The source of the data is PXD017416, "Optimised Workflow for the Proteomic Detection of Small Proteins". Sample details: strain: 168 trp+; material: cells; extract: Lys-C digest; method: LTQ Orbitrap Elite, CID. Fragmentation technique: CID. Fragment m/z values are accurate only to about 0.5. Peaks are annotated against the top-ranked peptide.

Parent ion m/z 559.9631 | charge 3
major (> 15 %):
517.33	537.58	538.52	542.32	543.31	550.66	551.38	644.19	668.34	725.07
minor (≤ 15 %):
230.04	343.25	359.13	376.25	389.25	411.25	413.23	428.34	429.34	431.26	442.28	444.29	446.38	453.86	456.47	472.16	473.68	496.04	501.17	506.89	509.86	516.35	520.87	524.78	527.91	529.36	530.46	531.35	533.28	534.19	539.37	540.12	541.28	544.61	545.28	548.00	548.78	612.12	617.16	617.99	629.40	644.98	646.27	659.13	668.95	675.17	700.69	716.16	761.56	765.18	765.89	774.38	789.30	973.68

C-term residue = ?
The residue is lysine (K).

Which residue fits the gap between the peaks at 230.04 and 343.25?
The separation is 113.21, consistent with leucine or isoleucine (L/I) at residue mass 113.08.

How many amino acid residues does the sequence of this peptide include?
It has 14 residues.

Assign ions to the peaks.
* 725.07 = y12++
* 668.34 = y11++
* 534.19 = b9++
* 230.04 = b2
* 545.28 = y9-H2O++
* 343.25 = b3

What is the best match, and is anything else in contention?
TQILDAYNFRHATK, probability 90%

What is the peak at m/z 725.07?
The ion y12++ gives the peak at m/z 725.07; it corresponds to the last 12 residues (ILDAYNFRHATK), charge 2+.

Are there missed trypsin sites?
1; cleavage was missed after R10.

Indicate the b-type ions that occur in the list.
b2, b3 and b9.

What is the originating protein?
Putative NAD(P)H nitroreductase YfkO (yfkO, O34475), residues 6 to 19.